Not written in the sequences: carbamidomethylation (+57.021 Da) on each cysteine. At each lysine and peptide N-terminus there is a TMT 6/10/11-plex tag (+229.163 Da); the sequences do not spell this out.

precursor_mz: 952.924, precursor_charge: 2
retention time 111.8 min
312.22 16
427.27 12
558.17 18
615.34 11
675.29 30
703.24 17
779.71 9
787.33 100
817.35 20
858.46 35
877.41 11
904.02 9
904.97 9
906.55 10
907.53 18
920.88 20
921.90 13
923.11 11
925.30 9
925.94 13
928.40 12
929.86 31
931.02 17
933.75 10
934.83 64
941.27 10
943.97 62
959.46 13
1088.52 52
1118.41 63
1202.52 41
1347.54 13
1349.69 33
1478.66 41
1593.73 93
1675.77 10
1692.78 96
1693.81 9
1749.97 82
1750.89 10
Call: EQAGGDATENFEDVGH
P(correct): 0.99
Modifications: only the fixed ones; Calculated monoisotopic mass: 1903.8387 Da; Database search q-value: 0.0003; Observed mass: 1903.833 Da; Termini: one end was not made by the enzyme; Residues the ladder does not order: E1-A3, G5-D6
Marked peaks:
312.22: y3
427.27: y4
703.24: y6
817.35: y7
1118.41: y10
1347.54: y13
558.17: b3
615.34: b4
787.33: b6
858.46: b7
959.46: b8
1088.52: b9
1202.52: b10
1349.69: b11
1478.66: b12
1593.73: b13
1692.78: b14
1749.97: b15
928.40: y8-H2O
1675.77: b14-NH3
943.97: precursor-H2O++
1693.81: b14 M+1
1750.89: b15 M+1

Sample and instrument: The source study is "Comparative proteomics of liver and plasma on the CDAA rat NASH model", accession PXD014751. The specimen is from Rattus norvegicus. Sample details: strain: Han Wistar (RjHan:WI); time: 12 weeks on diet; diet: CDAA and CSAA animals mixed in one TMT plex. Proteolytic enzyme: trypsin. Tandem mass spectra were obtained on Orbitrap Fusion Lumos by means of CID fragmentation. Expect fragment mass errors of up to 0.5 m/z.